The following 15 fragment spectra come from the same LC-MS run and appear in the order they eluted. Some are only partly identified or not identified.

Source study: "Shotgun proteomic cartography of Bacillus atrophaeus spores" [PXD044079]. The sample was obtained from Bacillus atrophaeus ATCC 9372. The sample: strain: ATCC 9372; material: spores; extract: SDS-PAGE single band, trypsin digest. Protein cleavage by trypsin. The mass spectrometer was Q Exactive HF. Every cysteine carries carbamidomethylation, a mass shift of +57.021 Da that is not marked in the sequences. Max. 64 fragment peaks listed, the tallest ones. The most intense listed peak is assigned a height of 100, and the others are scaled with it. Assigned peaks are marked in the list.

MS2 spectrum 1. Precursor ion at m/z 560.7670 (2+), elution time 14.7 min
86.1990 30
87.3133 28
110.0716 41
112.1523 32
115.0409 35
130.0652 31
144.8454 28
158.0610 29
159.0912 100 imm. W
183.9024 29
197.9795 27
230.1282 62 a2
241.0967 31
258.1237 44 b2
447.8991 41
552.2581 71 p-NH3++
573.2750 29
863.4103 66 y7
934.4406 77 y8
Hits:
  WAEDESQKK 90%
PTMs: none | Order not shown by the fragments: E3-K9

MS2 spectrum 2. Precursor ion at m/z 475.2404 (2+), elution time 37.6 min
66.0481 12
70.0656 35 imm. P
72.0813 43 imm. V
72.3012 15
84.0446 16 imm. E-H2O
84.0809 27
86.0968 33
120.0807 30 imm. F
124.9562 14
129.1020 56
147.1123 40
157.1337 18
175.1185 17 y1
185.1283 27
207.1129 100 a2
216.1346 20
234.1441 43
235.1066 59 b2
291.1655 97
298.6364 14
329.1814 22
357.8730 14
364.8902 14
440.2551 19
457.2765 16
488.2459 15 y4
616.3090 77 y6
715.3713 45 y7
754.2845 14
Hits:
  SFVGASPER 99%
PTMs: none | Order not shown by the fragments: S1-F2, G4-A5, S6-E8

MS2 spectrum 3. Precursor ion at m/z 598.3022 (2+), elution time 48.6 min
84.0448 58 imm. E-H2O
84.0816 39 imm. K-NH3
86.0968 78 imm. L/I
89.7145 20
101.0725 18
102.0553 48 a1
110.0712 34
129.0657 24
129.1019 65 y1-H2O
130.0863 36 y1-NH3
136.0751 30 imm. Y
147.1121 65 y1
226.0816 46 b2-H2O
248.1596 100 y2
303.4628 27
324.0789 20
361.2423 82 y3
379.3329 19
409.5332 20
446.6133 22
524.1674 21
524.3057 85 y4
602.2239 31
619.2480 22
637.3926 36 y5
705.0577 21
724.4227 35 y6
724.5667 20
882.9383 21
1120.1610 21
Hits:
  ENNNSLYLTK 99%
PTMs: none | Order not shown by the fragments: E1-N4

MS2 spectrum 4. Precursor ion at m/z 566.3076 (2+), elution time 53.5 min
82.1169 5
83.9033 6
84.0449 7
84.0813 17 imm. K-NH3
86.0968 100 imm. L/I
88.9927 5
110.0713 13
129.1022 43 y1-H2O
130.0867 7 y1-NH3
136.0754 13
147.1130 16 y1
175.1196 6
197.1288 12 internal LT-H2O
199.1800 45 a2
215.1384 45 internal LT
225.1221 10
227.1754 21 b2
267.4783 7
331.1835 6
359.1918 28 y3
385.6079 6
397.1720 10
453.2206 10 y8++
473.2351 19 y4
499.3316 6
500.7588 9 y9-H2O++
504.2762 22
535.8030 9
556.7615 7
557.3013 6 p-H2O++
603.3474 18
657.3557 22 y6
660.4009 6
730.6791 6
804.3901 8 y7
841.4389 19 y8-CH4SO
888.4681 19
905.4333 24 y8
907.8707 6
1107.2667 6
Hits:
  ILTM[+15.9949]AINPDK 99%
PTMs: oxidation on M4 | Order not shown by the fragments: A5-I6, P8-D9

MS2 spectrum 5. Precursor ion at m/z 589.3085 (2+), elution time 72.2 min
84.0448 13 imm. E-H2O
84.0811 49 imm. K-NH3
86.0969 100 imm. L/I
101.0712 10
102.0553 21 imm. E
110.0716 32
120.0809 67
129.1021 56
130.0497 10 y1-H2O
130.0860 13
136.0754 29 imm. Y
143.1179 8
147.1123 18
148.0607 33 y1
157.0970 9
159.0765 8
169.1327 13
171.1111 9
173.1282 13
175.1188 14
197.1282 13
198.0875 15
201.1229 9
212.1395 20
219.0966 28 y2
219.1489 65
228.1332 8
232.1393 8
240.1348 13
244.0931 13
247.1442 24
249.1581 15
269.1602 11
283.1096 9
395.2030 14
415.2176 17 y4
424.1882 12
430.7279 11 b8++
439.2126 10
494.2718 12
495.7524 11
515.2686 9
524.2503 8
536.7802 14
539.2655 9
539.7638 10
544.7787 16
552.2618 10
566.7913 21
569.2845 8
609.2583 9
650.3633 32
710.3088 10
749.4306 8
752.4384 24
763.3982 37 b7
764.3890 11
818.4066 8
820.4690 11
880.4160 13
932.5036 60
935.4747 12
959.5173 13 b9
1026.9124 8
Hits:
  KYDGSVLPVAE 90%
PTMs: none | Order not shown by the fragments: K1-L7

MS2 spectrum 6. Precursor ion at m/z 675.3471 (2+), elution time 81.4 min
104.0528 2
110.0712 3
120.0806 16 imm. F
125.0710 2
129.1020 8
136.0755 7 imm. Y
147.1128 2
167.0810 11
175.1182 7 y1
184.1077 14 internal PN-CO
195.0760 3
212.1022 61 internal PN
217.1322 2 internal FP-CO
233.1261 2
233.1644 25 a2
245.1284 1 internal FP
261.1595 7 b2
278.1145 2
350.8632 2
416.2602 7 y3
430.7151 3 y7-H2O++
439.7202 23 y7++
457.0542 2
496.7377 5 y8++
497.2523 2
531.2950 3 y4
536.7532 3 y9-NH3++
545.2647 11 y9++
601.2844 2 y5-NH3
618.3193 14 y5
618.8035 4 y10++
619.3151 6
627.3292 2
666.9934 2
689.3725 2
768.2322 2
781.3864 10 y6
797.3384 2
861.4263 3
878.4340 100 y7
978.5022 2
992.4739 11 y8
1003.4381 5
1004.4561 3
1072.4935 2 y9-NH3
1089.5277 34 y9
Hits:
  IFPNPYSDQIR 99%
PTMs: none | Order not shown by the fragments: Q9-I10

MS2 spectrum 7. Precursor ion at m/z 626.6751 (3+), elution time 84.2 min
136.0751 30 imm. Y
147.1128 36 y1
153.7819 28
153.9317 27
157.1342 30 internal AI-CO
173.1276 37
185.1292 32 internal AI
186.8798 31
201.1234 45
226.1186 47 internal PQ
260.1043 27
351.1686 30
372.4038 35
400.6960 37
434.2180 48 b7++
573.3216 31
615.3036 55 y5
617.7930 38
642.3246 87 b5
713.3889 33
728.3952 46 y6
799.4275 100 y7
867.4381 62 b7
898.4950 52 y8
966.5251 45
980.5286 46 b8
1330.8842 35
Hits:
  YEHVIPQIVAIEQNPK 90%
PTMs: none | Order not shown by the fragments: Y1-I5, P6-Q7, E12-P15

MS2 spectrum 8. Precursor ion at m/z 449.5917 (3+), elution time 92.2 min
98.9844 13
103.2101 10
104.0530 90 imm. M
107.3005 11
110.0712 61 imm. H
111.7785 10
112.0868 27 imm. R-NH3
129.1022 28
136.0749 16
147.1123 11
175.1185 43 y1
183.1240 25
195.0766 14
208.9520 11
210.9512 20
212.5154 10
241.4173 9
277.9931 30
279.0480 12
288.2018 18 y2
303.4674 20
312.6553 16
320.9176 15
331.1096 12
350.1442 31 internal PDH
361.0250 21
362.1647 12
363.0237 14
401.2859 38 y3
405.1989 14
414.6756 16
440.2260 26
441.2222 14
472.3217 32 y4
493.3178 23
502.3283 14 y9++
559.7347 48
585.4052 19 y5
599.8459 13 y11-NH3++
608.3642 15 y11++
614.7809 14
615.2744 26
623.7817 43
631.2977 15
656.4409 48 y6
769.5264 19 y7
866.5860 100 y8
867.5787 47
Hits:
  MPDHPLALALIR 99%
PTMs: none | Order not shown by the fragments: P2-D3

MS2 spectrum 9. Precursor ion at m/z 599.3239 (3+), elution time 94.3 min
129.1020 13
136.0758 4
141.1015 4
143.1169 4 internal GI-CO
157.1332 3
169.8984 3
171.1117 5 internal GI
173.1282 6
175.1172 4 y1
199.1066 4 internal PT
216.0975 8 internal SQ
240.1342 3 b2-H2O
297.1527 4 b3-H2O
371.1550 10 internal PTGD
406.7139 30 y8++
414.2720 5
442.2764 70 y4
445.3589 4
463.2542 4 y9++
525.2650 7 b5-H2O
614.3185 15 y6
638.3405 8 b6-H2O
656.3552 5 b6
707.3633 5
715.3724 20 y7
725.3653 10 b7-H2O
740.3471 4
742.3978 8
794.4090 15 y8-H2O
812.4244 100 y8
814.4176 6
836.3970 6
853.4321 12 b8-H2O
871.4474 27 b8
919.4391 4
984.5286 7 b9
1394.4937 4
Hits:
  EKGIDLSQIPTGDPLGR 90%
PTMs: none | Order not shown by the fragments: E1-L6, S7-Q8, G12-D13, P14-G16

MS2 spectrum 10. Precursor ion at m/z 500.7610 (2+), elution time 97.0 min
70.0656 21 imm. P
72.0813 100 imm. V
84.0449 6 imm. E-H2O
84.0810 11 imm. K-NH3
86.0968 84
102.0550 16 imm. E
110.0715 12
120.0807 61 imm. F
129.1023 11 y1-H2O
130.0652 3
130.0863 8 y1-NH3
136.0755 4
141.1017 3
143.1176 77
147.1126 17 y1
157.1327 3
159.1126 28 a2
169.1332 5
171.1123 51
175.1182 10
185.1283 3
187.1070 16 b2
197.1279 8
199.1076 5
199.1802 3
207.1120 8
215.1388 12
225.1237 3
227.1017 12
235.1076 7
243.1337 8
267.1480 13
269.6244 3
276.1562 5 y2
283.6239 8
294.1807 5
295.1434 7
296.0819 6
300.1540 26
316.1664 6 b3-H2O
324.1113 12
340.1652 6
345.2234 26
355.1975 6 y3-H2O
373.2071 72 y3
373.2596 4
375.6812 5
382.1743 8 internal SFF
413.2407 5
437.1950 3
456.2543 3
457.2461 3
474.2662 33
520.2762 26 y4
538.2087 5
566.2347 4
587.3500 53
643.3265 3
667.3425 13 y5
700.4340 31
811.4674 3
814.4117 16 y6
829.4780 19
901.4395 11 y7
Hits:
  VSFFFPEK 99%
PTMs: none | Order not shown by the fragments: none

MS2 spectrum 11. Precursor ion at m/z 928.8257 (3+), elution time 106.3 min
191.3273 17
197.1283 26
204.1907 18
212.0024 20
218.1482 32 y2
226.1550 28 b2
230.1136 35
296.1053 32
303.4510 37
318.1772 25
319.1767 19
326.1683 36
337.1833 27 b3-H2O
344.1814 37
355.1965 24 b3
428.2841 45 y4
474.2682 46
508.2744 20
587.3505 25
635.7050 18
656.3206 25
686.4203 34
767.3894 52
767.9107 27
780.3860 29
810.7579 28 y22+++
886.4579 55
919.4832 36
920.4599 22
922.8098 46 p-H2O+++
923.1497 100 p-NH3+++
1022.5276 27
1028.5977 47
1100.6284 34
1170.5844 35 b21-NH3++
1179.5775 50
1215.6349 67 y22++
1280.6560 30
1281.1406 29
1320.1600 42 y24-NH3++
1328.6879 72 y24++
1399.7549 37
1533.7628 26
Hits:
  KPEPDMLQDLKDRYEAIGGISPLAK 60%
Likely co-fragmented peptide: ITEIANNAGATIVIGVGGGK [z=2] - y4 318.1772, b3 344.1814, y6 474.2682, y7 587.3505, y8 686.4203

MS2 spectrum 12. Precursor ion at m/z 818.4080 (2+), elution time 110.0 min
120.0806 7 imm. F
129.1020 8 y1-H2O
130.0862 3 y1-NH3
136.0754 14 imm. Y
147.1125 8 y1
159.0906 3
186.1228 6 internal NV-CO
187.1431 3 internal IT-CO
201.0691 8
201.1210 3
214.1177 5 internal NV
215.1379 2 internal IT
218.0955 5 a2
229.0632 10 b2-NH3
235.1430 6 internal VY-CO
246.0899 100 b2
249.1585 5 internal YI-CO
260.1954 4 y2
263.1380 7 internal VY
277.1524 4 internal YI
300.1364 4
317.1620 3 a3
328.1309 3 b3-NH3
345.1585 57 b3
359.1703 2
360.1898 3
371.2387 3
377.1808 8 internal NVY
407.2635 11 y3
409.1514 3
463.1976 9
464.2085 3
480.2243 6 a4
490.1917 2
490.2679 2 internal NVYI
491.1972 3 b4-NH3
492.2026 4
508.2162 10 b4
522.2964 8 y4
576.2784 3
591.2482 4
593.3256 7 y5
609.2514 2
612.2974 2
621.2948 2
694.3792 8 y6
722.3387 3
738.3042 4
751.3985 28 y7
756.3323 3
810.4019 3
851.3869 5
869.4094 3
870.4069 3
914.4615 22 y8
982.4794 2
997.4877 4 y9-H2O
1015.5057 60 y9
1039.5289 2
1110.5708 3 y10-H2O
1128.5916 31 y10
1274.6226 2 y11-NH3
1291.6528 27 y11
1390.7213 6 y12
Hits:
  MNVYITYGTADFLK 99%
PTMs: none | Order not shown by the fragments: M1-N2

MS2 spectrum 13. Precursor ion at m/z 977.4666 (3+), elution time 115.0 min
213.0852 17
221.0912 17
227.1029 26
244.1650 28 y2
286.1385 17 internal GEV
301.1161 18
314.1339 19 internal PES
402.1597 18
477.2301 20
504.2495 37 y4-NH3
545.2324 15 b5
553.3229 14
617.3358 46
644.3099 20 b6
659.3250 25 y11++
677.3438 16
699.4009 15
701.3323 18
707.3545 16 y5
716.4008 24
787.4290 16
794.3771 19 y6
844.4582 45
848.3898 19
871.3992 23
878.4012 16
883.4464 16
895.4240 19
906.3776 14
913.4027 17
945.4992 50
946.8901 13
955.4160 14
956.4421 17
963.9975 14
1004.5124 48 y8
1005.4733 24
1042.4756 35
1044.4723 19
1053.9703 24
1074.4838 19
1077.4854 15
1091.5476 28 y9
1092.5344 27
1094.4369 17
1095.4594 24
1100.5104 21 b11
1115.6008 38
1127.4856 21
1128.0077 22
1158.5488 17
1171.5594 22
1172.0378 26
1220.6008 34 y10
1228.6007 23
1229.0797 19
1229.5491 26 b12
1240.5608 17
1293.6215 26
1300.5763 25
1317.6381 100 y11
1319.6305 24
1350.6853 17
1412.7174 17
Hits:
  AMVDQVLNGDGEVADVPESPLSWNYPK 90%
PTMs: none | Order not shown by the fragments: A1-Q5, L7-G11, V13-V16, P20-L21, W23-Y25, P26-K27

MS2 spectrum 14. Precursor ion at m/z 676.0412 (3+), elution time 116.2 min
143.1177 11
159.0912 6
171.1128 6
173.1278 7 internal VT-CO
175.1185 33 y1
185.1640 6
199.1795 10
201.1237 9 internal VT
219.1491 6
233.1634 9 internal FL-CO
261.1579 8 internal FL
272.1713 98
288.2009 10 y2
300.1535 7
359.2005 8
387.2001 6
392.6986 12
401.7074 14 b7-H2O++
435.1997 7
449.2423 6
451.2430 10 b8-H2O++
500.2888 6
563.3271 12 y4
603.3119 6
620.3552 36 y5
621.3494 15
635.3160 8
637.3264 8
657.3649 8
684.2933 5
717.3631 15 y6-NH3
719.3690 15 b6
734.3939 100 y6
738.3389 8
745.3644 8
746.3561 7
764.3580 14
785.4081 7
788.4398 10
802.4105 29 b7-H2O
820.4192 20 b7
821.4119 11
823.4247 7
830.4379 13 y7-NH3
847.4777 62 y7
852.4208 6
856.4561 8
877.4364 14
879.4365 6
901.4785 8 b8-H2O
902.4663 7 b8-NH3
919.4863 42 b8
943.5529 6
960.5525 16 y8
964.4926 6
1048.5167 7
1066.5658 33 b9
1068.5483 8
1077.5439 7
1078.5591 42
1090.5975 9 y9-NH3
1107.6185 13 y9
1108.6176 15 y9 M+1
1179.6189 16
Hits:
  KENTFVTVFLLNGFQLR 99%
PTMs: none | Order not shown by the fragments: K1-V6, F14-Q15

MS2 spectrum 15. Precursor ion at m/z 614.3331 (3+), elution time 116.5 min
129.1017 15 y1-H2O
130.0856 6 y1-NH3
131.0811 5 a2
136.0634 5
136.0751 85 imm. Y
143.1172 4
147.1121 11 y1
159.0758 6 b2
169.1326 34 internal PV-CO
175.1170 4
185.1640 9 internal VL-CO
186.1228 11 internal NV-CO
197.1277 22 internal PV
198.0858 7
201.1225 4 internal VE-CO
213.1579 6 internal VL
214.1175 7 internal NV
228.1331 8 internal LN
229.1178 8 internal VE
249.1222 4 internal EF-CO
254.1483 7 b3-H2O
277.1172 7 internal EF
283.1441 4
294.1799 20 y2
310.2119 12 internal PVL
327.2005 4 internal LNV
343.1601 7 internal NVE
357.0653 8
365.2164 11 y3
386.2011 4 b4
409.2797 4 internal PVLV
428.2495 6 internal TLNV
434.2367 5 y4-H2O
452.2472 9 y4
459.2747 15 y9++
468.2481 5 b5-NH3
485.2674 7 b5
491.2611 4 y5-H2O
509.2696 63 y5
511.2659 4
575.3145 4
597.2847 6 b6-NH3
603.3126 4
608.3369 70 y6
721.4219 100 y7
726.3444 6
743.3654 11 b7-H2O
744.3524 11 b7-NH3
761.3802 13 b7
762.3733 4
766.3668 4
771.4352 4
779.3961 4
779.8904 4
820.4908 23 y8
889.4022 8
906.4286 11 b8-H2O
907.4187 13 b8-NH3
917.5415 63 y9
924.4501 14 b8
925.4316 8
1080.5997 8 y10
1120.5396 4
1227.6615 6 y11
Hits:
  GTLNVEFYPVLVGSAFK 99%
PTMs: none | Order not shown by the fragments: G1-T2, L3-N4